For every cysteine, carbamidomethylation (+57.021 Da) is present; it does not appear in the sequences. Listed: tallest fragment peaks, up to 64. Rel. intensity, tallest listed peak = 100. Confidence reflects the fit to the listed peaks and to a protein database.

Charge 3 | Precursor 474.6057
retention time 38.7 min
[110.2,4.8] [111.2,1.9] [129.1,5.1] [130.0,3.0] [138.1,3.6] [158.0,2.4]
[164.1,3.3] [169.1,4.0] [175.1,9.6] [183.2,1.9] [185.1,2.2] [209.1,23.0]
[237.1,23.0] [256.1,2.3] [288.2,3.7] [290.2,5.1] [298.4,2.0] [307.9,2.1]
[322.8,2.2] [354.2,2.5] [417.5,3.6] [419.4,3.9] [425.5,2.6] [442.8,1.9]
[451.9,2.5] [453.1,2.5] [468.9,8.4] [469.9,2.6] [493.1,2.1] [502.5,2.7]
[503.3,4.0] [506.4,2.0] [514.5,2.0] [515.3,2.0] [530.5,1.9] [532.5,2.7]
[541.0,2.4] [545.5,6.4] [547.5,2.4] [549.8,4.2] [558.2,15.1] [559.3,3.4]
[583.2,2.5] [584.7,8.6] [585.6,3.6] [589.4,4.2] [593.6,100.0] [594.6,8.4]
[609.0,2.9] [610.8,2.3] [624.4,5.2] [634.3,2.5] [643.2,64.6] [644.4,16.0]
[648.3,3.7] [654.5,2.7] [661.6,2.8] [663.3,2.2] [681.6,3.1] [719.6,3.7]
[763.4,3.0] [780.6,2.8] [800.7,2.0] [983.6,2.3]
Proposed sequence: HVAPVRTELPFR [0.99]
Elemental formula: C65H104N20O16 | Theoretical neutral mass: 1420.7939 Da | Error: +1.0 ppm | Intensity explained: 61% | Bonds covered: 6 of 11 | Source protein: Anthranilate phosphoribosyltransferase (trpD, A9W900) | Position in protein: 162-173 | Observed mass: 1420.795 Da | Residues the ladder does not order: P4-E8, P10-F11
What each peak is:
175.1  y1
209.1  a2
237.1  b2
290.2  b3-H2O
468.9  precursor-H2O+++
502.5  b9++
532.5  y4
558.2  y9++
584.7  y10-H2O++ or y10-NH3++
593.6  y10++
624.4  b11++
643.2  y11++

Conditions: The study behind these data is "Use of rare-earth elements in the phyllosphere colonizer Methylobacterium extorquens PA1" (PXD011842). Biological source: Methylorubrum extorquens PA1. Sample details: strain: PA1; material: bacterial cells. The digesting enzyme was trypsin. Instrument and fragmentation method: Orbitrap Fusion, HCD. Fragments were measured at unit resolution, so match them within 0.5 m/z.